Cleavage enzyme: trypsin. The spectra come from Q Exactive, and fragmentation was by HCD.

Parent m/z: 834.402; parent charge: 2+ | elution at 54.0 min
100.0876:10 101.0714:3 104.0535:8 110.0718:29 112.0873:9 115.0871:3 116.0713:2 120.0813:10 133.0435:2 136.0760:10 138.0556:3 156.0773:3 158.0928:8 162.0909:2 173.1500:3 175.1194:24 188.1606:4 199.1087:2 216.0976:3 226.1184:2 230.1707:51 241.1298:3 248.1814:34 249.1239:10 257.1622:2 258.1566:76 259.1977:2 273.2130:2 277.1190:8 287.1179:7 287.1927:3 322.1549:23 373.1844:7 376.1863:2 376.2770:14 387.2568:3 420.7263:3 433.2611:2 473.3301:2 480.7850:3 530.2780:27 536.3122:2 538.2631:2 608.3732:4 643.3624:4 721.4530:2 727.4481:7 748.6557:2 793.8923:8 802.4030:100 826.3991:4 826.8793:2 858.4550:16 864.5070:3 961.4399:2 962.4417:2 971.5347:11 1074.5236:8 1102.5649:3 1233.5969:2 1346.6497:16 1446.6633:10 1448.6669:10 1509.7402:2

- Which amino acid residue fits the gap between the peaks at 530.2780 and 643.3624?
  The gap comes to 113.0844. The residue that fits is leucine or isoleucine (L/I), residue mass 113.0841.

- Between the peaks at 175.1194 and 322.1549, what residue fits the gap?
  Spacing 147.0355 -> methionine (M) with oxidation, residue mass 147.0354.

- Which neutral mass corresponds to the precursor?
  (m/z − 1.00728) × 2 = 1666.789 Da.

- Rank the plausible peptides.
  [+229.1629]-GQDLSQIMEDM[+15.9949]R (99%)

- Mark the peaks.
  - y1, 175.1194
- y2, 322.1549
- b1, 287.1927
- b3, 530.2780
- b4, 643.3624
- b6, 858.4550
- b7, 971.5347
- b10, 1346.6497
- y1-NH3, 158.0928
- y2-CH4SO, 258.1566
- y3-CH4SO, 373.1844
- y8-CH4SO, 961.4399
- y9-CH4SO, 1074.5236
- a1, 259.1977
- a2, 387.2568
- parent-CH4SO 2+, 802.4030
- imm Q, 101.0714
- imm M, 104.0535
- imm R-NH3, 112.0873
- intact tag, 230.1707
- y8-CH4SO isotope, 962.4417

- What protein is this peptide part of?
  Keratin 18b (LOC100696071, I3KTF3), residues 250 to 261.

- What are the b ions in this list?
  b1, b3, b4, b6, b7 and b10.